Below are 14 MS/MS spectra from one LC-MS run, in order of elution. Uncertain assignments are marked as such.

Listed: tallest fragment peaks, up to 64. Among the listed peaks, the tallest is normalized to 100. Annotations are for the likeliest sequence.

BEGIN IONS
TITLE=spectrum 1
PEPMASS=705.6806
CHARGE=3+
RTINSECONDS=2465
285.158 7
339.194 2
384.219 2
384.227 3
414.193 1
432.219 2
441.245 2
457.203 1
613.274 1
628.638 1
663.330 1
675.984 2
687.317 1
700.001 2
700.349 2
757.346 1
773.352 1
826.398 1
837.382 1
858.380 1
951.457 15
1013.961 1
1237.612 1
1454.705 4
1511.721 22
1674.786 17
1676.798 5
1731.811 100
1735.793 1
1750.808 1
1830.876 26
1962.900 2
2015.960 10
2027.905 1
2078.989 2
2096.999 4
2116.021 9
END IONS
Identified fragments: 432.219 is y4; 700.349 is y7 +NAT[-18.0106]; 663.330 is y13 2+; 1454.705 is y14 +E; 1511.721 is y15 +G; 1674.786 is y16 +Y; 1731.811 is y17 +G; 1830.876 is y18 +V; 951.457 is y19 2+ +A; 2015.960 is y20 +N; 285.158 is b3 +VNA; 384.227 is b4 +V; 441.245 is b5 +G; 773.352 is b8-NH3; 700.001 is p-NH3 3+
First choice: VNAVGYGESRPVADNAT[-18.0106]AEGR - very weak

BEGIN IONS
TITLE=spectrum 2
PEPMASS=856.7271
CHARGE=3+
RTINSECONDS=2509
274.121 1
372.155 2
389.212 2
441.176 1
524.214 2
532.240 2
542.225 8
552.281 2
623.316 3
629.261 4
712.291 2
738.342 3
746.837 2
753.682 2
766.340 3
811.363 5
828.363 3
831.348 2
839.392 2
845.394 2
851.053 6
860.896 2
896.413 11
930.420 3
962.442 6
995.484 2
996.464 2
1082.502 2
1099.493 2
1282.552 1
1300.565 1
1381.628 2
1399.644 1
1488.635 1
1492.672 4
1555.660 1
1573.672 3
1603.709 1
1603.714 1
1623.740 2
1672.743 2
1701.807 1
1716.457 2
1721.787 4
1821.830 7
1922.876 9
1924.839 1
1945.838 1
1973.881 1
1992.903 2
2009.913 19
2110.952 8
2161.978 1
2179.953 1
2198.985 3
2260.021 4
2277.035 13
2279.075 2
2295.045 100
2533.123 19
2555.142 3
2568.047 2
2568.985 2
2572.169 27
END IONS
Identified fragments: no assignments
First choice: unknown

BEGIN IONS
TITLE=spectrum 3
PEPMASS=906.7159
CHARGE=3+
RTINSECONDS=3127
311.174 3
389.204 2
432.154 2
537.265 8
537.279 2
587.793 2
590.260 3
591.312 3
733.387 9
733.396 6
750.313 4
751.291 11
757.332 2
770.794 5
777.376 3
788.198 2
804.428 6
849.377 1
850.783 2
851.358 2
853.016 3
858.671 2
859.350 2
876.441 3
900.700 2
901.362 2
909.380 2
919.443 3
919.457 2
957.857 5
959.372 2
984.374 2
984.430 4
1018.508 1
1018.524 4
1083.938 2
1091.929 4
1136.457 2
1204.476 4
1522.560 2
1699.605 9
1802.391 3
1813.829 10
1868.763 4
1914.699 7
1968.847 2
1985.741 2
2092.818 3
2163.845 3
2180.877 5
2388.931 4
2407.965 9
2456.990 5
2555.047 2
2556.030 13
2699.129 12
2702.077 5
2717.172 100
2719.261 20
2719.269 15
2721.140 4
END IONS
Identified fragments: 750.313 is y6; 849.377 is y7 +V; 1136.457 is y10 +N[+0.9840]DG; 770.794 is y14 2+; 1914.699 is y17 +DVC[+57.0215]; 957.857 is y17 2+; 1985.741 is y18 +A; 2407.965 is y22; 1204.476 is y22 2+; 859.350 is y24 3+ +PA; 311.174 is b4; 537.265 is b6 +PE; 733.387 is b8 +PV; 804.428 is b9 +A; 919.457 is b10 +D; 1018.524 is b11 +V; 1968.847 is b20; 2456.990 is b24; 1522.560 is y14-H2O; 984.374 is y18-H2O 2+; 2163.845 is y20-H2O; 900.700 is p-H2O 3+; 432.154 is int DGVC[+57.0215]; 591.312 is int PAPEPV
First choice: AAPAPEPVADVC[+57.0215]SDSDN[+0.9840]DGVC[+57.0215]DNVDK - moderate; AAPAPEPVADVC[+57.0215]SDSDNDGVC[+57.0215]DN[+0.9840]VDK - very weak

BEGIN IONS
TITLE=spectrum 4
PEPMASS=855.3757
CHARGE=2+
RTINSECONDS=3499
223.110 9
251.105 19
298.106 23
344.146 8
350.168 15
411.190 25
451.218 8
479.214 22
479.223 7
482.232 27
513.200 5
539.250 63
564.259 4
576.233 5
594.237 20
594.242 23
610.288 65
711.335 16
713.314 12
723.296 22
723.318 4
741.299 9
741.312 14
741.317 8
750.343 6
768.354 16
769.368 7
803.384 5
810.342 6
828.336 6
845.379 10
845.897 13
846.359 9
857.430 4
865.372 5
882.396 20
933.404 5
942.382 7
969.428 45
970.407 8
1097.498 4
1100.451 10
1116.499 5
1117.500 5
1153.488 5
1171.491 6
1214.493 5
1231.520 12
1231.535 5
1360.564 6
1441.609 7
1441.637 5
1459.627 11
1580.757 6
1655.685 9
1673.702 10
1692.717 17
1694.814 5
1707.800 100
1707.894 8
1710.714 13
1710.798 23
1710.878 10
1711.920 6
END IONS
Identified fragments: 298.106 is y2 +C[+47.9847]K; 411.190 is y3 +L; 482.232 is y4 +A; 539.250 is y5 +G; 610.288 is y6 +A; 711.335 is y7 +T; 768.354 is y8 +G; 882.396 is y9 +N; 969.428 is y10 +S; 1116.499 is y11 +F; 1231.520 is y12 +D; 1360.564 is y13 +E; 1459.627 is y14 +V; 251.105 is b2 +SY; 350.168 is b3 +V; 479.214 is b4 +E; 594.242 is b5 +D; 741.312 is b6 +F; 828.336 is b7 +S; 942.382 is b8 +N; 1100.451 is b10 +GT; 1171.491 is b11 +A; 750.343 is y8-H2O; 865.372 is y9-NH3; 1214.493 is y12-NH3; 1441.637 is y14-H2O; 576.233 is b5-H2O; 723.296 is b6-H2O; 1153.488 is b11-H2O; 223.110 is a2; 451.218 is a4; 713.314 is a6; 846.359 is p-H2O 2+; 344.146 is int VED; 1117.500 is y11 isotope
First choice: SYVEDFSNGTAGALC[+47.9847]K - strong
Mods: trioxidation on C15
Theoretical neutral mass: 1708.7250 Da

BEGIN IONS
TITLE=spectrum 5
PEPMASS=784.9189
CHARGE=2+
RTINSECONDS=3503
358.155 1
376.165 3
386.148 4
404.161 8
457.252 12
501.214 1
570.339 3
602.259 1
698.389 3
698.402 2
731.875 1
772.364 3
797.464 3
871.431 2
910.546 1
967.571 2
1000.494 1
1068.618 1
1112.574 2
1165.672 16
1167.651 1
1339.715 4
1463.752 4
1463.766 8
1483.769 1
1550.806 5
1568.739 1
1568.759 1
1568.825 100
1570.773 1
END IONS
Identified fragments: 457.252 is y4; 570.339 is y5 +I; 698.389 is y6 +Q; 797.464 is y7 +V; 910.546 is y8 +L; 967.571 is y9 +G; 1068.618 is y10 +T; 1165.672 is y11 +P; 404.161 is b4; 501.214 is b5 +P; 602.259 is b6 +T; 772.364 is b8 +GL; 871.431 is b9 +V; 1112.574 is b11 +QI; 386.148 is b4-H2O; 376.165 is a4; 1568.825 is p
First choice: [+57.0215]-AGSMPTGLVQIPNAR - weak; AGSM[+57.0215]PTGLVQIPNAR - very weak

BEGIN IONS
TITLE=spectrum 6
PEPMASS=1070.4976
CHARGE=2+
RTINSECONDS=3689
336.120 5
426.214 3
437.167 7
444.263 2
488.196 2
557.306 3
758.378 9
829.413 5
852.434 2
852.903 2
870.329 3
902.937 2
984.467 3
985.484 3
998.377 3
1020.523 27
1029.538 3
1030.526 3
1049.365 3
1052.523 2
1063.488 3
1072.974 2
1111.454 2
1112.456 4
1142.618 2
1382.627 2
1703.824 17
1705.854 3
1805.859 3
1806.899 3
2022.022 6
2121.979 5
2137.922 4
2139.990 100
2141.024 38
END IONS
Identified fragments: 557.306 is y5; 758.378 is y7 +SN; 829.413 is y8 +A; 1029.538 is y10 +SL; 1142.618 is y11 +I; 1703.824 is y15; 902.937 is y16 2+ +T; 984.467 is y17 2+ +Y; 336.120 is b3 +DGY; 437.167 is b4 +T; 998.377 is b8; 1111.454 is b9 +I; 1382.627 is b12 +SLA; 2139.990 is p
First choice: DGYTPD[+57.0215]YEISLASNNPQAK - very weak; DGYTPDYE[+57.0215]ISLASNNPQAK - very weak

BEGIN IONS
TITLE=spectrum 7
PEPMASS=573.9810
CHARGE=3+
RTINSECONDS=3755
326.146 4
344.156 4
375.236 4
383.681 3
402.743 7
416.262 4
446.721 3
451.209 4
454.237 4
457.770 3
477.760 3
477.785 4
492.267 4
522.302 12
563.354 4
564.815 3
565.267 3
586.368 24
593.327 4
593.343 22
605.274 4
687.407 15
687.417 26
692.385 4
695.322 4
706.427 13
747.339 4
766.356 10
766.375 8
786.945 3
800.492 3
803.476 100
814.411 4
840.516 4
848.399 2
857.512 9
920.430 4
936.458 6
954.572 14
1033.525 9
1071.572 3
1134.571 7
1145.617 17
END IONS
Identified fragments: 416.262 is y3 +IQR; 586.368 is y5 +GL; 687.417 is y6 +T; 800.492 is y7 +I; 857.512 is y8 +G; 954.572 is y9 +P; 477.785 is y9 2+; 695.322 is b5; 766.356 is b6 +A; 383.681 is b6 2+; 920.430 is b8 +PG; 1033.525 is b9 +I; 1134.571 is b10 +T
First choice: W[+15.9949]LHNQAPGITGLIQR - weak; WLH[+15.9949]NQAPGITGLIQR - very weak

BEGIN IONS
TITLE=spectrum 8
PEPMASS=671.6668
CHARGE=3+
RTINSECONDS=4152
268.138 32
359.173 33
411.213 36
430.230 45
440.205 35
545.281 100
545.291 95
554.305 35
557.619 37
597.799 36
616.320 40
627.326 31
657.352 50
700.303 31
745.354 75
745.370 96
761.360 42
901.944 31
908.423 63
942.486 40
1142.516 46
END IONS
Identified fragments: 545.281 is y4; 616.320 is y5 +A; 745.370 is y6 +E; 908.423 is y7 +Y; 1142.516 is y9 +AY; 942.486 is b10
First choice: GVEGIITSNAYYEAPW[+15.9949]AR - very weak; GVEGIITSNAYYEAP[+15.9949]WAR - very weak

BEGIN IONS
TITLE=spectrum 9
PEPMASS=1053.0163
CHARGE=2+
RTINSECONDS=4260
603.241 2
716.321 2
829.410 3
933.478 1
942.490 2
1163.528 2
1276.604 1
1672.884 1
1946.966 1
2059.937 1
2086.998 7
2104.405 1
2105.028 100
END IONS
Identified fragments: 933.478 is y8; 1163.528 is y10 +DD; 1276.604 is y11 +L; 1946.966 is y17; 603.241 is b6; 716.321 is b7 +I; 829.410 is b8 +L; 942.490 is b9 +L; 2105.028 is p
First choice: TGTNNDILLDDN[+0.9840]GNM[+15.9949]VILR - moderate; TGTNNDILLDDNGN[+0.9840]M[+15.9949]VILR - very weak

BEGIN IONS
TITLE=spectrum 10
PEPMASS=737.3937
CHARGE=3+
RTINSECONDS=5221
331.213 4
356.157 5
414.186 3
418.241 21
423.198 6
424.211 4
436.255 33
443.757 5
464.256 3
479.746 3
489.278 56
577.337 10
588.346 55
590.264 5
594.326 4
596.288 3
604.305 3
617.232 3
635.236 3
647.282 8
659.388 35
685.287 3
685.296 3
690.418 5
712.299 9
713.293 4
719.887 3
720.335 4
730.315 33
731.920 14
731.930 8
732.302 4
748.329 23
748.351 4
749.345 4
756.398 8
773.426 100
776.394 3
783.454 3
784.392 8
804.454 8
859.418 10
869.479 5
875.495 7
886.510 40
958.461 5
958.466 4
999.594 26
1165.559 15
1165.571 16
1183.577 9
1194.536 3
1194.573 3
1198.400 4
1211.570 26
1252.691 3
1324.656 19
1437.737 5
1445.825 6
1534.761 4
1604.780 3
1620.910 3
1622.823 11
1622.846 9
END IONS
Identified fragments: 331.213 is y3 +VGR; 418.241 is y4 +S; 489.278 is y5 +A; 588.346 is y6 +V; 659.388 is y7 +A; 773.426 is y8 +N; 886.510 is y9 +I; 443.757 is y9 2+; 999.594 is y10 +L; 1252.691 is y13 +D[-18.0106]GV; 731.920 is y15 2+ +PI; 1620.910 is y17 +GT; 590.264 is b5; 647.282 is b6 +G; 748.329 is b7 +T; 958.466 is b9 +PI; 1211.570 is b12 +D[-18.0106]GV; 1324.656 is b13 +L; 1437.737 is b14 +I; 1622.823 is b16 +NA; 756.398 is y8-NH3; 869.479 is y9-NH3; 730.315 is b7-H2O; 1194.536 is b12-NH3; 1534.761 is b15-NH3; 720.335 is a7; 1183.577 is a12; 577.337 is int PID[-18.0106]GVL
First choice: ITC[+57.0215]TNGTPID[-18.0106]GVLINAVASVGR - strong
Mods: carbamidomethylation on C3 and dehydration on D10
Theoretical neutral mass: 2209.1525 Da

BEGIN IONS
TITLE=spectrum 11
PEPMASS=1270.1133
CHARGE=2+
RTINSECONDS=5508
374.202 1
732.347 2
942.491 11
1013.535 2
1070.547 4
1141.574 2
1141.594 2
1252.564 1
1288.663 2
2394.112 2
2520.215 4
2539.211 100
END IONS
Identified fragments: 732.347 is y6; 942.491 is y8 +PL; 1013.535 is y9 +A; 1070.547 is y10 +G; 1141.594 is y11 +A; 1288.663 is y12 +F; 2539.211 is p
First choice: STNVSNN[-17.0265]FGSFLFAGAPLDNDQIK - very weak; STNVSN[-17.0265]NFGSFLFAGAPLDNDQIK - very weak; STN[-17.0265]VSNNFGSFLFAGAPLDNDQIK - very weak

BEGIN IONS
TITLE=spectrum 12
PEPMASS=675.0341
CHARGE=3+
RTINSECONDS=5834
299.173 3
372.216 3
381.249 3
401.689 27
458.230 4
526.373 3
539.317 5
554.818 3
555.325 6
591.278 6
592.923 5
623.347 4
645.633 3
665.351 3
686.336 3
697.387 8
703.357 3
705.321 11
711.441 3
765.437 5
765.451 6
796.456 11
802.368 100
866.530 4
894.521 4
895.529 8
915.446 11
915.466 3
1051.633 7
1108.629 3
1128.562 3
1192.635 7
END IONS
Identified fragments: 591.278 is y5; 705.321 is y6 +N; 802.368 is y7 +P; 401.689 is y7 2+; 915.446 is y8 +I; 458.230 is y8 2+; 1128.562 is y10 +NV; 299.173 is b3 +ANI; 697.387 is b6 +LE[+57.0215]V; 796.456 is b7 +V; 895.529 is b8 +V; 1108.629 is b10 +NV
First choice: ANILE[+57.0215]VVVNVIPNTEGER - very weak; [+57.0215]-ANILEVVVNVIPNTEGER - very weak

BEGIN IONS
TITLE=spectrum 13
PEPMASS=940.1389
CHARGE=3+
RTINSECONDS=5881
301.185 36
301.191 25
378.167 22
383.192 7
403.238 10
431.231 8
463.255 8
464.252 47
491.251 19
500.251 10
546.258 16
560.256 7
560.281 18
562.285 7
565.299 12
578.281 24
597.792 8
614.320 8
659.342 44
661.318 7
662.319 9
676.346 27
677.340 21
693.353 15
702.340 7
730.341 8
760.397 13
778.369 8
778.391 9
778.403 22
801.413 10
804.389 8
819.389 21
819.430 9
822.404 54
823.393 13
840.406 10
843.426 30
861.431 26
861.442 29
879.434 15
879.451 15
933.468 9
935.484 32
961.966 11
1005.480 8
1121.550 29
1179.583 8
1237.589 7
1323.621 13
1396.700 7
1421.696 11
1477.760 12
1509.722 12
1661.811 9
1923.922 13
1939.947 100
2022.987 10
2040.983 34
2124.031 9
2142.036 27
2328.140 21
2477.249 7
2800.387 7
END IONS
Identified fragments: no assignments
First choice: unknown

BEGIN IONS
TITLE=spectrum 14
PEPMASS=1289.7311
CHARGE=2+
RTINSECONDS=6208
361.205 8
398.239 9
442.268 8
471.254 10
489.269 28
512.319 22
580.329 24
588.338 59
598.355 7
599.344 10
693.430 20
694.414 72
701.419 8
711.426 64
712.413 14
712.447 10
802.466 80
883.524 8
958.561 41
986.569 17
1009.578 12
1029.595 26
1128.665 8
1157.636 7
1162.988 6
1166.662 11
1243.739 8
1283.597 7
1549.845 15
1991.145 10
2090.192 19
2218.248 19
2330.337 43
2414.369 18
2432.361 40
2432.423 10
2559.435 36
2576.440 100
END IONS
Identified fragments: 361.205 is y3 +LTQ; 489.269 is y4 +Q; 588.338 is y5 +V; 701.419 is y6 +I; 802.466 is y7 +T; 958.561 is y9 +GV; 1029.595 is y10 +A; 1128.665 is y11 +V; 398.239 is b4; 598.355 is b6 +IS; 1549.845 is b16; 1991.145 is b21; 2090.192 is b22 +V; 2218.248 is b23 +Q; 2432.361 is b25 +LT; 471.254 is y4-H2O; 883.524 is y8-H2O; 693.430 is b7-H2O; 694.414 is b7-NH3; 2414.369 is b25-H2O; 442.268 is int TIVQ
First choice: IVNAISLPAQSAGN[+0.9840]LVAGVTIVQLTQ - very weak; IVNAISLPAQ[+0.9840]SAGNLVAGVTIVQLTQ - very weak; IVN[+0.9840]AISLPAQSAGNLVAGVTIVQLTQ - very weak

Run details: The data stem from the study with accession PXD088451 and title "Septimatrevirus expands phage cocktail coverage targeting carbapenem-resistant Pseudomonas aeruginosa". Proteins were subjected to digestion with trypsin. Instrument = timsTOF HT.